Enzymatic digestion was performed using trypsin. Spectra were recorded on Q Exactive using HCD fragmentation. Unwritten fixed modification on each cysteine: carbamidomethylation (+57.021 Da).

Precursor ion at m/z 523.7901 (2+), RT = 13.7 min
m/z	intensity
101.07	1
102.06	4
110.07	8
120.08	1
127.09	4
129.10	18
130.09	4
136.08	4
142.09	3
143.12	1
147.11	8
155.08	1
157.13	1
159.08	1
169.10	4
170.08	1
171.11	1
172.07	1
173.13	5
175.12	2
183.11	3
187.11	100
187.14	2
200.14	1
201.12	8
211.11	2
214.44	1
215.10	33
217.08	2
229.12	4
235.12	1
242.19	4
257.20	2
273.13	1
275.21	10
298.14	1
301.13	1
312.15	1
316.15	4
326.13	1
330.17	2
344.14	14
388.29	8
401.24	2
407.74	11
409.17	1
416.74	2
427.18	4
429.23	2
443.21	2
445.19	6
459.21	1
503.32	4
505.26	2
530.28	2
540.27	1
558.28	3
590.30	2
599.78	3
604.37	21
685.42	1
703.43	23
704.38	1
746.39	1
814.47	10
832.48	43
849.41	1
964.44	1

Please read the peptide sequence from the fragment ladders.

With m/z 523.7901 and charge 2+, the precursor has a neutral mass of 1045.566 Da.

From the C-terminus, the y series, with water plus one proton (19.018) as its origin:
y1 147.11: +128.09 = K
y2 275.21: +128.10 = K
y3 388.29: +113.08 = L/I
y4 503.32: +115.03 = D
y5 604.37: +101.05 = T
y6 703.43: +99.06 = V
y7 832.48: +129.05 = E
Subtracting the last y ion from MH+: 214.09 = possibly D + V

b fragments, read from the N-terminus, starting with one proton (1.007):
b2 215.10: +214.09 = possibly D + V
b3 344.14: +129.04 = E
b4 443.21: +99.07 = V

Together the steps give (214.09 Da)EVTDLKK, with each open stretch written as its mass. Read L as L or I.

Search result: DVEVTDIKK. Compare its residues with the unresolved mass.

214.09: DV, 214.095 by calculation
The peptide's calculated mass is 1045.566 Da.

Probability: 99%
Fragment ions: 102.06 immonium E, 129.10 y1-H2O+, 130.09 y1-NH3+, 147.11 y1+, 173.13 internal VT-CO, 183.11 internal VT-H2O, 187.11 a2+, 201.12 internal VT, 211.11 internal VE-H2O, 215.10 b2+, 217.08 internal TD, 229.12 internal VE, 242.19 internal IK, 257.20 y2-H2O+, 275.21 y2+, 312.15 internal EVT-H2O, 316.15 a3+, 326.13 b3-H2O+, 330.17 internal EVT, 344.14 b3+, 388.29 y3+, 407.74 y7-H2O++, 416.74 y7++, 429.23 internal VEVT, 443.21 b4+, 445.19 internal EVTD, 503.32 y4+, 604.37 y5+, 685.42 y6-H2O+, 703.43 y6+, 814.47 y7-H2O+, 832.48 y7+